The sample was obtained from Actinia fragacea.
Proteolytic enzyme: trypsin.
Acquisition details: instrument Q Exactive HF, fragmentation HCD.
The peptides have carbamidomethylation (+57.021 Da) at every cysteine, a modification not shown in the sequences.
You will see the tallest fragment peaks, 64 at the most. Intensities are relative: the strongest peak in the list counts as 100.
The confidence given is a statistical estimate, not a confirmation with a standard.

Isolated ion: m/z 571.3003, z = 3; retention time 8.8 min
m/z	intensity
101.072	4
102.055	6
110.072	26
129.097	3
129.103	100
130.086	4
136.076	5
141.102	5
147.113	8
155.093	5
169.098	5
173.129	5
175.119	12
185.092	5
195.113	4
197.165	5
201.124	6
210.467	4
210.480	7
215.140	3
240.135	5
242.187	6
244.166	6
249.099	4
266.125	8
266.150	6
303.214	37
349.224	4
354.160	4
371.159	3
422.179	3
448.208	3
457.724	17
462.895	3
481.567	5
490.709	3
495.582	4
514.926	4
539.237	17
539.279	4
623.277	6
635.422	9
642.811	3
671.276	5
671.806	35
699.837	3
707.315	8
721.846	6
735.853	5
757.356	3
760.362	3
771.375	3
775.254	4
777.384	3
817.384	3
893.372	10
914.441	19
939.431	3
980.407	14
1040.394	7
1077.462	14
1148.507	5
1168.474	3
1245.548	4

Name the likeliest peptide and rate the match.
KLKPPAPSGECEDKR [99%]

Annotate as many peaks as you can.
immonium E	102.055
y1	175.119
b2	242.187
int. PPA	266.150
y2	303.214
y5++	354.160
int. PSGE	371.159
y12+++	448.208
y8++	490.709
y9++	539.237
y11++	623.277
b6	635.422
y12++	671.806
y5	707.315
y13++	735.853
y7	893.372
y8	980.407
y9	1077.462
y10	1148.507
y11	1245.548